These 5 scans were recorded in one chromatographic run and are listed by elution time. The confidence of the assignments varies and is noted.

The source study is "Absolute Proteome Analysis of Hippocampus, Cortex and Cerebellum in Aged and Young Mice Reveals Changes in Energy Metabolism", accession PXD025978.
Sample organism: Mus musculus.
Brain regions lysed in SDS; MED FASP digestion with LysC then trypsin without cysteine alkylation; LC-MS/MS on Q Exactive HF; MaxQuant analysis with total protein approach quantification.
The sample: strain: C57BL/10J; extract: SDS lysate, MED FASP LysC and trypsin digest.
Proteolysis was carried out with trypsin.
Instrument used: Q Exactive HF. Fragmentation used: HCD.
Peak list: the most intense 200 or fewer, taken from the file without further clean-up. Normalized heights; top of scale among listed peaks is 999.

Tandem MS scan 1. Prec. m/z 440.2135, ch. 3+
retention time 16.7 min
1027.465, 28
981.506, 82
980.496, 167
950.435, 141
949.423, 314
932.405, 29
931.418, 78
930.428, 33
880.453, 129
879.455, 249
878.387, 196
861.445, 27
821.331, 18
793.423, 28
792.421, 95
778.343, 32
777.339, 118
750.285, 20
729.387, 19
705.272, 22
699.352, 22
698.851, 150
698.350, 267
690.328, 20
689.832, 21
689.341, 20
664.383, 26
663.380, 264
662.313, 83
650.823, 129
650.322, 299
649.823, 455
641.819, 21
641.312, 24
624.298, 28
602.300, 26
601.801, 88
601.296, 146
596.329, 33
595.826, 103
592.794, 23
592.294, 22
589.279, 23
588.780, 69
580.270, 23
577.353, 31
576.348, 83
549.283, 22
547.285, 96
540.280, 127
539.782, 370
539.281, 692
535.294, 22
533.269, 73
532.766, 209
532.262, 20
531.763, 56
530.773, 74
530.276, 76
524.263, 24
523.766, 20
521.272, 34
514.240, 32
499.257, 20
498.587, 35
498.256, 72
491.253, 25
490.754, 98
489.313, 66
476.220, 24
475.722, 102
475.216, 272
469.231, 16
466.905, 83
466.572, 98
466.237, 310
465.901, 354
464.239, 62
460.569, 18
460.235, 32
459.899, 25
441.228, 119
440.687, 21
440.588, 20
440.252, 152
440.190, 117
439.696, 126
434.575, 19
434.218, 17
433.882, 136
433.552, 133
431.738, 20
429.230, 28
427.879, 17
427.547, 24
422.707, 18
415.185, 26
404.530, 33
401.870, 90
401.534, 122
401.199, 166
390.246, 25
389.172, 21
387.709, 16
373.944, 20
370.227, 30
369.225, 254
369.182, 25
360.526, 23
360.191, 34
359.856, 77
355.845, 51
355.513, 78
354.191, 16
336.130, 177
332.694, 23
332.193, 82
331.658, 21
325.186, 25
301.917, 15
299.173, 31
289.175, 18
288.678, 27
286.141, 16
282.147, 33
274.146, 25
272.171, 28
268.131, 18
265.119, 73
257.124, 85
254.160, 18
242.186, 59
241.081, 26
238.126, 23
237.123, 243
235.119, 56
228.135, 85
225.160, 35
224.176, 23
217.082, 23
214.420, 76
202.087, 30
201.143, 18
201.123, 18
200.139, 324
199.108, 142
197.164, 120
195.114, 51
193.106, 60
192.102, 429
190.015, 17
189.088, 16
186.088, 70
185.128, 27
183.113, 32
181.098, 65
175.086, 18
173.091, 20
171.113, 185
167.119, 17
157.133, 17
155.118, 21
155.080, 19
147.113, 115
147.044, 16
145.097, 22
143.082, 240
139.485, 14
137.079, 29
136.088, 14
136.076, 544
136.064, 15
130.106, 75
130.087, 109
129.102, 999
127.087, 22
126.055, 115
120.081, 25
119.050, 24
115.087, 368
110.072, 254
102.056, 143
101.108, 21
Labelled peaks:
imm. K 101.11
imm. E 102.06
a2 115.09
y1-H2O 129.10
y1-NH3 130.09
y1-H2O iso1 130.11
b2 143.08
y1 147.11
b3 257.12
y4++ 274.15
y5++ 331.66
y6++ 389.17
y8++ 475.22
y8++ iso1 475.72
y8++ iso2 476.22
y9++ 531.76
y9++ iso1 532.26
y4 547.29
y10-NH3++ 580.27
y10++ 588.78
y10++ iso1 589.28
y11++ 624.30
y5 662.31
y6 777.34
y6 iso1 778.34
y7 878.39
y8-H2O 931.42
y8-NH3 932.41
y8 949.42
Possible identities: {"AANIATDDERDK": 0.99}

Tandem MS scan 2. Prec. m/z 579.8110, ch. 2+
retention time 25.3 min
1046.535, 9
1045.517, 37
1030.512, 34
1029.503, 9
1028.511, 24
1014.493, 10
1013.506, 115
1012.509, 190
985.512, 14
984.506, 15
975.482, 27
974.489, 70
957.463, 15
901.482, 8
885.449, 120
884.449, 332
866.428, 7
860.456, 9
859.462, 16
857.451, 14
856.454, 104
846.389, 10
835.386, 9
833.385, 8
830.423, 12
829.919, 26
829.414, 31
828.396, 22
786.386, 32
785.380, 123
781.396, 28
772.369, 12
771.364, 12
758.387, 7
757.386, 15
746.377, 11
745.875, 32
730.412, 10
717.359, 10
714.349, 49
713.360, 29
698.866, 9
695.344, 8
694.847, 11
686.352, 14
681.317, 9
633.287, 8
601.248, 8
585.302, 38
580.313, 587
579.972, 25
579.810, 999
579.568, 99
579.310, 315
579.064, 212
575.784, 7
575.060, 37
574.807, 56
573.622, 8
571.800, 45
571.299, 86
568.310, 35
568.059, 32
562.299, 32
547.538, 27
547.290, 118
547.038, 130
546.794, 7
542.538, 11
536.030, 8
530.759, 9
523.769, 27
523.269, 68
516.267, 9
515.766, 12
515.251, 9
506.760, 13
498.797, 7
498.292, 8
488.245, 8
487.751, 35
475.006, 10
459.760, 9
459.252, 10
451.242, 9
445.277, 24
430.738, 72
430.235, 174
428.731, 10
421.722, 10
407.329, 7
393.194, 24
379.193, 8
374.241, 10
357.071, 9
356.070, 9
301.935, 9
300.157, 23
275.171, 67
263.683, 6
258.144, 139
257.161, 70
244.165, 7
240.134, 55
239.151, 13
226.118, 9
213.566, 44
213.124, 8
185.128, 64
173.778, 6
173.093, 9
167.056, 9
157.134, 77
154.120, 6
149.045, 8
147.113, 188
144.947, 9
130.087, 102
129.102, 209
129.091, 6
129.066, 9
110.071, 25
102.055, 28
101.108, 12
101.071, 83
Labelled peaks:
imm. Q 101.07
imm. K 101.11
imm. E 102.06
y1-H2O 129.10
y1-NH3 130.09
y1 147.11
a2 157.13
b2 185.13
y2-H2O 257.16
y2-NH3 258.14
y2 275.17
b3 300.16
y3 374.24
b7++ 393.19
y7-NH3++ 421.72
y7++ 430.24
y7++ iso1 430.74
y4 445.28
y8++ 487.75
b9++ 506.76
y9++ 523.27
y9++ iso1 523.77
precursor-NH3++ 571.30
precursor-NH3++ iso1 571.80
precursor++ 579.81
precursor++ iso1 580.31
b5 585.30
a6 686.35
b6 714.35
y6 730.41
a7 757.39
a7 iso1 758.39
b7 785.38
b7 iso1 786.39
a8 856.45
a8 iso1 857.45
y7 859.46
b8-H2O 866.43
b8 884.45
b8 iso1 885.45
y8-NH3 957.46
y8 974.49
a9 984.51
a9 iso1 985.51
b9 1012.51
b9 iso1 1013.51
y9-NH3 1028.51
y9 1045.52
Possible identities: {"LADEREAVQK": 0.99}

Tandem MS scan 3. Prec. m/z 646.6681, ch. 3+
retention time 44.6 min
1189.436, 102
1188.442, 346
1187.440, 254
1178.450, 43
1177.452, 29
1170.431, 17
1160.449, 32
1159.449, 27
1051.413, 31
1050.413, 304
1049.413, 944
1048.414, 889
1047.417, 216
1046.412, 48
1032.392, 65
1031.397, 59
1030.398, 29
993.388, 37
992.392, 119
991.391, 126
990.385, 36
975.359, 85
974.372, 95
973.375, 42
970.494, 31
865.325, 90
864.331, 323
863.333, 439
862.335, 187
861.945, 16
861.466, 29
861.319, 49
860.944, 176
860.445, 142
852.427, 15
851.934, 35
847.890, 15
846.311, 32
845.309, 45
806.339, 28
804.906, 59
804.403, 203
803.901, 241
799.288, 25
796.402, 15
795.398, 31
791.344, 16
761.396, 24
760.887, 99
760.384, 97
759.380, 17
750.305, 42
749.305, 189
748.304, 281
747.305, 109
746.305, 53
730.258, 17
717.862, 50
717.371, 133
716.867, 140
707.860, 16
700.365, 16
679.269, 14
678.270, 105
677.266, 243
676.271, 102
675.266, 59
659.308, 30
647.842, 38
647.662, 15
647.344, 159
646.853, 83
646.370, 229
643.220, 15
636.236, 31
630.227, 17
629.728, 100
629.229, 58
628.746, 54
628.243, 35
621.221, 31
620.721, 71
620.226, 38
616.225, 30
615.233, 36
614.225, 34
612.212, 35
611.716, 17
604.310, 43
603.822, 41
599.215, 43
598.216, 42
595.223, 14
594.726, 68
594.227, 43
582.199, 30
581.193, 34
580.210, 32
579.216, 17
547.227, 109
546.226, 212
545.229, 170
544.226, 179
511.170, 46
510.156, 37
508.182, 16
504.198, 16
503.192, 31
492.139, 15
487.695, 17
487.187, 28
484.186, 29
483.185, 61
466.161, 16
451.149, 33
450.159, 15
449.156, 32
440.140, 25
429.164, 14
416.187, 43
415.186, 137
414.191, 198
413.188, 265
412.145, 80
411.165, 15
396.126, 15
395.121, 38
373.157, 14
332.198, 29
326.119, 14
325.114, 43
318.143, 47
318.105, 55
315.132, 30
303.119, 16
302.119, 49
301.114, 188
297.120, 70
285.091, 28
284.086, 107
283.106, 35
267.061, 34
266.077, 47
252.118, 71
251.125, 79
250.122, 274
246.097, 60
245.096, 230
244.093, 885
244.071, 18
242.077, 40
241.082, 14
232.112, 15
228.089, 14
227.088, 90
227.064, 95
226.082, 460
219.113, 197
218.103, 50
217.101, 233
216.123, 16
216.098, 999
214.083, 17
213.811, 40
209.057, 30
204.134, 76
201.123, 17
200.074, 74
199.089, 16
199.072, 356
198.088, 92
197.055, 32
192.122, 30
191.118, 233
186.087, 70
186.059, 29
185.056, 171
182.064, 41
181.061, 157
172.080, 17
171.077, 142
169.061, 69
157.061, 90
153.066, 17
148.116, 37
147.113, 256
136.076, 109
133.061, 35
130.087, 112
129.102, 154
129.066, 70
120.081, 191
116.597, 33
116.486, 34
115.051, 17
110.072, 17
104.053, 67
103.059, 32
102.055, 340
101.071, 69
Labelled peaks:
imm. E 102.06
imm. E iso1 103.06
imm. H 110.07
imm. F 120.08
y1-H2O 129.10
y1-NH3 130.09
y1 147.11
y1 iso1 148.12
a2 191.12
a2 iso1 192.12
y2 204.13
b2 219.11
b3 332.20
y11++ 603.82
y7 700.37
y13-H2O++ 707.86
y13++ 716.87
y13++ iso1 717.37
y14++ 760.38
y14++ iso1 760.89
y15++ 803.90
y15++ iso1 804.40
y15++ iso2 804.91
y16-NH3++ 851.93
y16++ 860.45
y16++ iso1 860.94
Possible identities: {"AFLSSPEHVNRPIN(deam)GNGK": 0.45, "AFLSSPEHVNRPINGN(deam)GK": 0.30, "AFLSSPEHVN(deam)RPINGNGK": 0.05}

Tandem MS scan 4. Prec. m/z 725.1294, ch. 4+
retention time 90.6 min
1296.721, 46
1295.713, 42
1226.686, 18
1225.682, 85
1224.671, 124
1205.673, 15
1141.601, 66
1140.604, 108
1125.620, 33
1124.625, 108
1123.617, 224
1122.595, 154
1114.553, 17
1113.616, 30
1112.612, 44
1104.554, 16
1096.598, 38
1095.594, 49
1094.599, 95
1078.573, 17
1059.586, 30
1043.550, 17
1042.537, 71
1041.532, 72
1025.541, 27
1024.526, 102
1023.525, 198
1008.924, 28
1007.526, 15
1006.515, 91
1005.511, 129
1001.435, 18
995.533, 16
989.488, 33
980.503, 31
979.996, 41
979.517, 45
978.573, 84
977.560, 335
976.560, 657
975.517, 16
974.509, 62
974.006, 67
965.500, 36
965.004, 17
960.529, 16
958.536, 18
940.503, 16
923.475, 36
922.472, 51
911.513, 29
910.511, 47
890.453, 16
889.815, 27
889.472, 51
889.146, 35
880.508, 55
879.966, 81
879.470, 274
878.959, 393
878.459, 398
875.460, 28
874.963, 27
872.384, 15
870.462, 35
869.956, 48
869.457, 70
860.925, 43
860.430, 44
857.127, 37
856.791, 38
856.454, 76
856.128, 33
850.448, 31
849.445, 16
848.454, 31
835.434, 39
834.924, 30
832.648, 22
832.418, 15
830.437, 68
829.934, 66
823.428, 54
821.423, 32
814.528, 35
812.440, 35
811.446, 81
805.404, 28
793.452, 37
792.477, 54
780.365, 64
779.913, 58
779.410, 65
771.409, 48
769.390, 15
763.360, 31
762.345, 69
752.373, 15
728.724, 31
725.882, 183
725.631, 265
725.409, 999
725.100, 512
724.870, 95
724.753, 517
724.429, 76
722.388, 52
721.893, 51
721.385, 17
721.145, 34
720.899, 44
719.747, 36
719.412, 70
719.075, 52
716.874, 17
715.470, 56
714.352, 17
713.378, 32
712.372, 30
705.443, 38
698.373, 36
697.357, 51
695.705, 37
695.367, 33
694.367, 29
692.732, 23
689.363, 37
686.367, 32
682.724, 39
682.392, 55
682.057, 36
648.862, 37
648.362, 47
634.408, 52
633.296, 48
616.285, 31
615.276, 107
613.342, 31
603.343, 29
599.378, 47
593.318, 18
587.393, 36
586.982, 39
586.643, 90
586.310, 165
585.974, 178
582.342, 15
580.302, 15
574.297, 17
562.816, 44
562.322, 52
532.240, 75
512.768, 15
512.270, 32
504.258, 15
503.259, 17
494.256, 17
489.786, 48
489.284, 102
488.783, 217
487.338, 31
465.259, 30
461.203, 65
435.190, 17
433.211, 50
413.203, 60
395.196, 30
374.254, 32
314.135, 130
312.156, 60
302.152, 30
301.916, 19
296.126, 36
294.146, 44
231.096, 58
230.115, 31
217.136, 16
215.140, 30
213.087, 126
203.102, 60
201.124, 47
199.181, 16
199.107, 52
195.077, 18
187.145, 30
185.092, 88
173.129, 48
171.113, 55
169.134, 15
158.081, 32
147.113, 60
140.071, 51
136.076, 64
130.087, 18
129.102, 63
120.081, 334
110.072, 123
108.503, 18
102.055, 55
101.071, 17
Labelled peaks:
imm. Q 101.07
a1 102.06
imm. F 120.08
y1-H2O 129.10
y1-NH3 130.09
y1 147.11
int. PT-CO 171.11
int. PS 185.09
int. PT 199.11
y2-NH3 201.12
a2 203.10
b2-H2O 213.09
int. TQ 230.12
b2 231.10
int. PTD-H2O 296.13
b3-H2O 312.16
int. PTD 314.14
y3 374.25
b4-H2O 413.20
int. TFPS 433.21
int. TDFA 435.19
int. PTDF 461.20
y4 487.34
y9++ 488.78
y9++ iso1 489.28
y9++ iso2 489.79
b10-H2O++ 512.27
b10-H2O++ iso1 512.77
int. PTDFA 532.24
y10++ 562.32
y16+++ 585.97
y16+++ iso1 586.31
y16+++ iso2 586.64
y16+++ iso3 586.98
y5 634.41
y12++ 648.36
y12++ iso1 648.86
y20+++ 695.37
y20+++ iso1 695.71
b6-H2O 697.36
y6 705.44
y13-NH3++ 713.38
y13++ 721.89
y14++ 779.41
y14++ iso1 779.91
y7 792.48
y15-NH3++ 821.42
y15++ 829.93
y15++ iso1 830.44
y24+++ 856.13
y24+++ iso1 856.45
y24+++ iso2 856.79
y24+++ iso3 857.13
b8 869.46
b8 iso1 870.46
y16++ 878.46
y16++ iso1 878.96
y25+++ 889.15
b9-H2O 922.47
b9-H2O iso1 923.48
b9 940.50
y9-H2O 958.54
y9 976.56
y9 iso1 977.56
y19-NH3++ 1005.51
b10-H2O 1023.53
b10-H2O iso1 1024.53
b10 1041.53
b10 iso1 1042.54
a11 1112.61
a11 iso1 1113.62
b11-H2O 1122.60
y10 1123.62
y10 iso1 1124.63
y10 iso2 1125.62
b11 1140.60
b11 iso1 1141.60
y11 1224.67
y11 iso1 1225.68
y11 iso2 1226.69
y12 1295.71
y12 iso1 1296.72
Possible identities: {"ETVTQRPGATVPTDFATFPSSAFLRAK isolated at M+2": 0.90}

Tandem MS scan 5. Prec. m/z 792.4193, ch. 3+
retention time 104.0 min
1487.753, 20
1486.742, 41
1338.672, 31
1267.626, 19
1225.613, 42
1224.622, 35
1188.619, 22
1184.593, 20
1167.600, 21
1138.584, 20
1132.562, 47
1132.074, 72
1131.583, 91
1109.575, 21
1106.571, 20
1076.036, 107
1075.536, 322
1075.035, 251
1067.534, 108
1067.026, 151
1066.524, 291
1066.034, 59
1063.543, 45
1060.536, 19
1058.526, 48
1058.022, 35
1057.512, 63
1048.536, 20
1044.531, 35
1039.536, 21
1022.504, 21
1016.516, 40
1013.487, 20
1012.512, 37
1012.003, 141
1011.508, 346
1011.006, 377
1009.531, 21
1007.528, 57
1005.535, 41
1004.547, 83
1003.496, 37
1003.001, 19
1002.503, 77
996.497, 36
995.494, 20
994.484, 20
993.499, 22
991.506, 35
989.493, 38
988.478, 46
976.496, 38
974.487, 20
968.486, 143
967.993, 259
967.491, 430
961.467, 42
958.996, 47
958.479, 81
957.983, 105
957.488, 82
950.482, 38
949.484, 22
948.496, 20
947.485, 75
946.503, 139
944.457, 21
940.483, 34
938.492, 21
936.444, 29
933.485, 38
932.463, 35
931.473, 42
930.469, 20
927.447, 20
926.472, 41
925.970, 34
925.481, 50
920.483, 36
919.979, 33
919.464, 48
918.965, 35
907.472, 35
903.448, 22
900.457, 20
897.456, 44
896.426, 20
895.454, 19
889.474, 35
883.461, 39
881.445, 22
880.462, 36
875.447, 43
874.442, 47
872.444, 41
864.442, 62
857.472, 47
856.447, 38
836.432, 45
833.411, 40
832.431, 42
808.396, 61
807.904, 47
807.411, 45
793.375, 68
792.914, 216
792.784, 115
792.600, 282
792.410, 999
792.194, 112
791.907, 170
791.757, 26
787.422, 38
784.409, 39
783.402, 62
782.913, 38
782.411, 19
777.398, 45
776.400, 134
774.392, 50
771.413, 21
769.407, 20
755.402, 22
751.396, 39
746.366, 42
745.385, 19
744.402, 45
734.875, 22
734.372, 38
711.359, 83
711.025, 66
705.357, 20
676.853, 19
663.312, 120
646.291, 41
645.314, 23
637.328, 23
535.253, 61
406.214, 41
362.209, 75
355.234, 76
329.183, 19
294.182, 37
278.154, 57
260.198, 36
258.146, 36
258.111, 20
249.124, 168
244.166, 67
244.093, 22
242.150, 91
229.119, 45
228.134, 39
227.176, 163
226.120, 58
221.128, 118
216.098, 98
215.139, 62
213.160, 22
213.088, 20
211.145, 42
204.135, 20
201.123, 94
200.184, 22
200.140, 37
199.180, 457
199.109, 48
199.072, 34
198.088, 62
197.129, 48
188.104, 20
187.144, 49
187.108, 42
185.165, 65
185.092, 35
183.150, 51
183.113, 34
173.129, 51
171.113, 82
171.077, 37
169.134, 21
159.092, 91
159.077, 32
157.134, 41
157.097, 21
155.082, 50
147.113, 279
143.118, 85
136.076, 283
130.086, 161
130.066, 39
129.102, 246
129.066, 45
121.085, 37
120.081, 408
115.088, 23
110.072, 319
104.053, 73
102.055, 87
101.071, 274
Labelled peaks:
imm. Q 101.07
imm. E 102.06
imm. M 104.05
imm. F 120.08
imm. F iso1 121.09
y1-H2O 129.10
y1-NH3 130.09
int. GL-CO 143.12
y1 147.11
int. SP-CO 157.10
int. GL 171.11
int. SP 185.09
int. QS-CO 188.10
int. QS-H2O 198.09
a2 199.18
a2 iso1 200.18
int. QS 216.10
b2 227.18
int. LQ 242.15
int. QE 258.11
y2 278.15
int. LQS 329.18
b3 355.23
y3 406.21
y4 535.25
y5-NH3 646.29
y5 663.31
b7-H2O 755.40
y6 776.40
y6 iso1 777.40
precursor+++ 792.41
y7 889.47
y15++ 918.97
y15++ iso1 919.46
y8 946.50
y16++ 967.49
y16++ iso1 967.99
y17++ 1011.01
y17++ iso1 1011.51
y17++ iso2 1012.00
y17++ iso3 1012.51
y18-H2O++ 1066.03
y18-NH3++ 1066.52
y18-NH3++ iso1 1067.03
y18-NH3++ iso2 1067.53
y18++ 1075.04
y18++ iso1 1075.54
y18++ iso2 1076.04
y19++ 1131.58
Possible identities: {"ILQSPSFREELEGLIQEQMK": 0.99}